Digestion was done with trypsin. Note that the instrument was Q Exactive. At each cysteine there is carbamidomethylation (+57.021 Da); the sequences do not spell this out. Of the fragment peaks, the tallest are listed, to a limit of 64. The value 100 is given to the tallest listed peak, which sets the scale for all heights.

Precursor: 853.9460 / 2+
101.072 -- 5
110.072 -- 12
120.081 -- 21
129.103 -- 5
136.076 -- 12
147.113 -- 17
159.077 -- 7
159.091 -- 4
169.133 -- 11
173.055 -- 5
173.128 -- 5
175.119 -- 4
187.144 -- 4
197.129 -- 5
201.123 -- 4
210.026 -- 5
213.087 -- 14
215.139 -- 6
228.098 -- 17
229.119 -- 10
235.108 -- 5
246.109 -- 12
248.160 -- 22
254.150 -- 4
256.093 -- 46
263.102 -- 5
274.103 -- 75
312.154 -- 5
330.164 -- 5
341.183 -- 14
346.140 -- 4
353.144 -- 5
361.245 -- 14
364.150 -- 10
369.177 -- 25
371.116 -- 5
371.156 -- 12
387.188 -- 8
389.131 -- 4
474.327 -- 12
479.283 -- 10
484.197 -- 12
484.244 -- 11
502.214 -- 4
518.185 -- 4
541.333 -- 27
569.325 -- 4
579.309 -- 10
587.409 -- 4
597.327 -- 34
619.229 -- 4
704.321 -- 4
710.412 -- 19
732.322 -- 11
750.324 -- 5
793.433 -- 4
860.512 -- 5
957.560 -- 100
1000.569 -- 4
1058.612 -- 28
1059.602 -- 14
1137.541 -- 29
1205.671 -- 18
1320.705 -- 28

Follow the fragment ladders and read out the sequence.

The precursor at m/z 853.9460, charge 2+, has a neutral mass of 1705.877 Da.

y ladder from the C-terminus, baseline water + proton = 19.018:
y1 147.113: +128.095 = K
y2 248.160: +101.047 = T
y3 361.245: +113.085 = L/I
y4 474.327: +113.082 = L/I
y5 587.409: +113.082 = L/I
y 860.512: +273.103 = maybe C(+57.02) + L/I, or S + W; order not shown
y 957.560: +97.048 = P
y 1058.612: +101.052 = T
y 1205.671: +147.059 = F
y 1320.705: +115.034 = D
Mass difference, last y ion to MH+: 386.18 = a gap that this step does not resolve

The b ladder begins at 1.007 (a proton) and is read from the N-terminus:
b2 173.055: +172.048 = maybe D + G; order not shown
b3 274.103: +101.048 = T
b4 387.188: +113.085 = L/I
b5 502.214: +115.026 = D
b7 750.324: +248.110 = maybe F + T; order not shown

From these steps alone: <172.048>TLDFTP<273.103>LLLTK. Leu and Ile weigh the same, so both are written L.

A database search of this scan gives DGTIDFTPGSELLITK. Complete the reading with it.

172.048 Da is DG, whose residues add up to 172.048.
273.103 Da is GSE, whose residues add up to 273.096.
Whole peptide: calculated 1705.877 Da, measured 1705.877.

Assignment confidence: very high, 99%
Marked peaks: y9 = 957.56, b3 = 274.10, b3-H2O = 256.09, PGSELL internal = 597.33, y10 = 1058.61, y12 = 1320.71, b4-H2O = 369.18, y2 = 248.16, imm. F = 120.08, y11 = 1205.67, y1 = 147.11, y3 = 361.25, a3 = 246.11, PGSE internal = 371.16, y4 = 474.33, b7-H2O = 732.32, y9^2 = 479.28, ID internal = 229.12, DFT internal = 364.15, b4 = 387.19, GT internal = 159.08, TI internal = 215.14, y8 = 860.51, y1-H2O = 129.10, DF internal = 263.10, b7 = 750.32, b2 = 173.06, TI-H2O internal = 197.13, TID internal = 330.16, DF-CO internal = 235.11, TID-H2O internal = 312.15, y5 = 587.41, b5 = 502.21, DFT-H2O internal = 346.14, ID-CO internal = 201.12, TI-CO internal = 187.14